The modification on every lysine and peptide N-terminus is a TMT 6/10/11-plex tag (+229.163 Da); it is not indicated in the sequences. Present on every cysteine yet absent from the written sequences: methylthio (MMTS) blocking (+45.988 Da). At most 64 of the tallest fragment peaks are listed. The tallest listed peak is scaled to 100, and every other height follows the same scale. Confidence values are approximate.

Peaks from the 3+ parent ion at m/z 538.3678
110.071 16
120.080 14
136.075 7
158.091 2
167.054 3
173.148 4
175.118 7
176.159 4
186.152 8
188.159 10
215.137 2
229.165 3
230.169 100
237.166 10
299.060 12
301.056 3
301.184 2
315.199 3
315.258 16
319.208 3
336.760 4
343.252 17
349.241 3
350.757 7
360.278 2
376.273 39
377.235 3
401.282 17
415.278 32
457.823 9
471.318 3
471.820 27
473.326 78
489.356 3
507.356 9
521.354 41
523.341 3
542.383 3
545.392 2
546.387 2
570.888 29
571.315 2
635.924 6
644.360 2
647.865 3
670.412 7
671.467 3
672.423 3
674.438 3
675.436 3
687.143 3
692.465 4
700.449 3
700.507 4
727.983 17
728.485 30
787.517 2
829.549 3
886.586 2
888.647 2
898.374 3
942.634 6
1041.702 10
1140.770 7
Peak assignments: y(1) +K 376.273, y(2) +P 473.326, y(2)²⁺ 237.166, y(4) +VV 671.467, y(7)²⁺ +KEL 635.924, b(1) +L 343.252, b(2) +K 700.507, b(2)²⁺ 350.757, b(3) +E 829.549, b(3)²⁺ 415.278, b(4) +L 942.634, b(4)²⁺ 471.820, b(5) +V 1041.702, b(5)²⁺ 521.354, b(6) +V 1140.770, b(6)²⁺ 570.888, a(1) 315.258, cleaved tag 230.169
Possible identities:
1) LKELVVPK - 99%
Precursor error: -5.0 ppm | Explained intensity: 63% | Bond coverage: 7 of 7 | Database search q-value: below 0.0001 | Precursor neutral mass: 1612.082 Da

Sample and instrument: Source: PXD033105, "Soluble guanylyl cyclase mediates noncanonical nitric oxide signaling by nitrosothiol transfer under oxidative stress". Organisms in this study: Mus musculus and Rattus norvegicus. Proteins were proteolysed with trypsin. Acquired on Q Exactive HF.